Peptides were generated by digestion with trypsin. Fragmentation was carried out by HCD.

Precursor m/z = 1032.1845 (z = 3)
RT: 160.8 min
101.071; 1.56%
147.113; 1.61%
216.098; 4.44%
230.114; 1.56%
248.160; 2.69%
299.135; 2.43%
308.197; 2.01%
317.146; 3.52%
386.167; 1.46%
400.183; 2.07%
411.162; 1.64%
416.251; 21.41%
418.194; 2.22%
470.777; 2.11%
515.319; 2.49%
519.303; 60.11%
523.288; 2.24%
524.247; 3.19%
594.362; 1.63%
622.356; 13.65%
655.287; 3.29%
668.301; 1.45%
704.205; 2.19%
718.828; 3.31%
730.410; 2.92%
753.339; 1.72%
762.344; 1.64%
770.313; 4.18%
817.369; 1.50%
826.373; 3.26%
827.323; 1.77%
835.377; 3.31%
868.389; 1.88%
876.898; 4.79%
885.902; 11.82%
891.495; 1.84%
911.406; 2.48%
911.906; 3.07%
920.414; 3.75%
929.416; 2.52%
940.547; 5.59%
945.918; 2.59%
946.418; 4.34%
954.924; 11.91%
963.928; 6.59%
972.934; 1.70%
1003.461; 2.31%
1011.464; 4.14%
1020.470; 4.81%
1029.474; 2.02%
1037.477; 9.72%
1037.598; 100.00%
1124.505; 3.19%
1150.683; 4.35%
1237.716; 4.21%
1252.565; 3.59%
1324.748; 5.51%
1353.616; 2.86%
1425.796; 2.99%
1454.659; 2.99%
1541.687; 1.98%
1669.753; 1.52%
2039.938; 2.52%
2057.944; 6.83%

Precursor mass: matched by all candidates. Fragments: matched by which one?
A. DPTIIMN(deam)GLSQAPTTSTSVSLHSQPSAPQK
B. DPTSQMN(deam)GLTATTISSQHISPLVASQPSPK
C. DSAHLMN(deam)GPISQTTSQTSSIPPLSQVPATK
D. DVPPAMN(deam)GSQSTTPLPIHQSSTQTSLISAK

Choose C, DSAHLMN(deam)GPISQTTSQTSSIPPLSQVPATK.

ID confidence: near certain
Peak assignments: imm(Q) at 101.07, y1 at 147.11, int(SQ) at 216.10, int(QT) at 230.11, y2 at 248.16, int(SQT-H2O) at 299.14, int(IPP) at 308.20, int(SQT) at 317.15, b4 at 411.16, y4 at 416.25, int(SQTT) at 418.19, y9 2+ at 470.78, y5 at 515.32, y10 2+ at 519.30, int(PPLSQ) at 523.29, b5 at 524.25, int(PPLSQV) at 622.36, b6 at 655.29, b13-H2O 2+ at 668.30, b14-H2O 2+ at 718.83, y7 at 730.41, b15-H2O 2+ at 762.34, b7 at 770.31, b16-H2O 2+ at 826.37, b16 2+ at 835.38, b17-H2O 2+ at 876.90, b17 2+ at 885.90, b18-H2O 2+ at 920.41, b18 2+ at 929.42, y9 at 940.55, b19-H2O 2+ at 963.93, b19 2+ at 972.93, b20-H2O 2+ at 1020.47, b20 2+ at 1029.47, b10 at 1037.48, y10 at 1037.60, b11 at 1124.51, y11 at 1150.68, y12 at 1237.72, b12 at 1252.57, y13 at 1324.75, b13 at 1353.62, y14 at 1425.80, b14 at 1454.66, b15 at 1541.69, b16 at 1669.75, b20-H2O at 2039.94, b20 at 2057.94